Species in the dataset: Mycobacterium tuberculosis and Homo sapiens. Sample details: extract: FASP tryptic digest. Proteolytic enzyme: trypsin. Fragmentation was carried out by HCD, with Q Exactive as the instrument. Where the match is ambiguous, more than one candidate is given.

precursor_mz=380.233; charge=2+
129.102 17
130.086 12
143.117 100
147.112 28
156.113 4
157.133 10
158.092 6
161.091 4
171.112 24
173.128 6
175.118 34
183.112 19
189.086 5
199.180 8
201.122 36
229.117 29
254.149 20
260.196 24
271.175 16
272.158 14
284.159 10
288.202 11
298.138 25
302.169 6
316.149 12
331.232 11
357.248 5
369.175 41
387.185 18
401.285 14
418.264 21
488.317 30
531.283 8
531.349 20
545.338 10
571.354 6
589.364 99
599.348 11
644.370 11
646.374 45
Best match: IDLSAIK
How sure: 0.90
Explained intensity: 40%; Order taken from the database: none
Fragment matches: 147.112 (y1), 260.196 (y2), 331.232 (y3), 418.264 (y4), 531.349 (y5), 646.374 (y6), 229.117 (b2), 129.102 (y1-H2O), 130.086 (y1-NH3), 201.122 (a2), 254.149 (internal LSA-H2O), 272.158 (internal LSA), 298.138 (internal DLS-H2O), 316.149 (internal DLS), 387.185 (internal DLSA)